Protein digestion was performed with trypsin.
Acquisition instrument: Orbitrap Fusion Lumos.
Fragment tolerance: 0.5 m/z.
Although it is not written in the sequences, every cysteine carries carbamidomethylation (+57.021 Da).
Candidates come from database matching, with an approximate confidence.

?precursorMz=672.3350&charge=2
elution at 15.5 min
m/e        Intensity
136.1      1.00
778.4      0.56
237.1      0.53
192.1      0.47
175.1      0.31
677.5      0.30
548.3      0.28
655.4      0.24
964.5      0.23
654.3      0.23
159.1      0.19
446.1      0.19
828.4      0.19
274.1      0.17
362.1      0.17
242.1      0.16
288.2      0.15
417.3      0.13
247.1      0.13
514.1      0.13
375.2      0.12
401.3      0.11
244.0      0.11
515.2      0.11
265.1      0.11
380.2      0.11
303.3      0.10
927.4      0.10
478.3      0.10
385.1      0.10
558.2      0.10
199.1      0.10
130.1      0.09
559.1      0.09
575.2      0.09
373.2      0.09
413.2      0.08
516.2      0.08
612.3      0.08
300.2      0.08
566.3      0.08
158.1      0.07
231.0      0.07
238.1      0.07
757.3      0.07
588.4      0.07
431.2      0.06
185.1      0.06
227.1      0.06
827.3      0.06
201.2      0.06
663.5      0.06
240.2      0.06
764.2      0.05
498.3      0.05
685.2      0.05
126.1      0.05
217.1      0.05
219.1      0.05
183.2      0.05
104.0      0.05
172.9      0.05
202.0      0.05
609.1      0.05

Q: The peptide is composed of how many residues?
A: 10 residues in total.

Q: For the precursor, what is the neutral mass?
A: 1342.655 Da, from (m/z − 1.00728) × 2.

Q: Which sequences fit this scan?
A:
* YTDWTEFLIR [secure]

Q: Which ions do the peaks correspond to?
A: 778.4 = y6; 237.1 = a2; 175.1 = y1; 677.5 = y5; 548.3 = y4; 964.5 = y7; 159.1 = imm(W); 362.1 = b3-H2O; 288.2 = y2; 247.1 = b2-H2O; 401.3 = y3; 265.1 = b2; 380.2 = b3; 566.3 = b4; 158.1 = y1-NH3; 663.5 = precursor-H2O++

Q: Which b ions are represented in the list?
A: b2, b3 and b4.

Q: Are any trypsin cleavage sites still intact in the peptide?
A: No site was missed.

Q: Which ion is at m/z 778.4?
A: m/z 778.4 corresponds to y6, i.e. the last 6 residues (TEFLIR), charge 1+.